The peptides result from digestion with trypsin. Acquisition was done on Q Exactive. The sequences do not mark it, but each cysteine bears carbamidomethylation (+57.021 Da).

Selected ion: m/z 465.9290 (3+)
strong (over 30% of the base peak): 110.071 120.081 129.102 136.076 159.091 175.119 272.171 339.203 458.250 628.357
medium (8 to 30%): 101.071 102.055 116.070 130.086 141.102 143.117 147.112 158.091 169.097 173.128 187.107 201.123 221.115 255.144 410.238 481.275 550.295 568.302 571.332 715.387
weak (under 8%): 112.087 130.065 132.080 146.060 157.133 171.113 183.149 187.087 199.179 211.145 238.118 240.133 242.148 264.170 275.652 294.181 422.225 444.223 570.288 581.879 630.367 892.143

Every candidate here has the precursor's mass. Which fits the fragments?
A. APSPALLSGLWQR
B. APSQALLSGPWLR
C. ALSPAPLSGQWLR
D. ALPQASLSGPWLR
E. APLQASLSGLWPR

(E)

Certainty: 99%
Fragment assignments: 101.071: imm Q | 112.087: imm R-17 | 141.102: a2 | 143.117: GL-28 internal | 158.091: y1-17 | 159.091: imm W | 169.097: b2 | 171.113: GL internal | 173.128: SL-28 internal | 175.119: y1 | 183.149: PL-28 internal | 201.123: SL internal | 211.145: PL internal | 221.115: y3-17^2+ | 242.148: LQ internal | 255.144: y2-17 | 264.170: b3-18 | 272.171: y2 | 339.203: PLQ internal | 410.238: b4 | 444.223: SGLW internal | 458.250: y3 | 481.275: b5 | 550.295: b6-18 | 568.302: b6 | 571.332: y4 | 628.357: y5 | 715.387: y6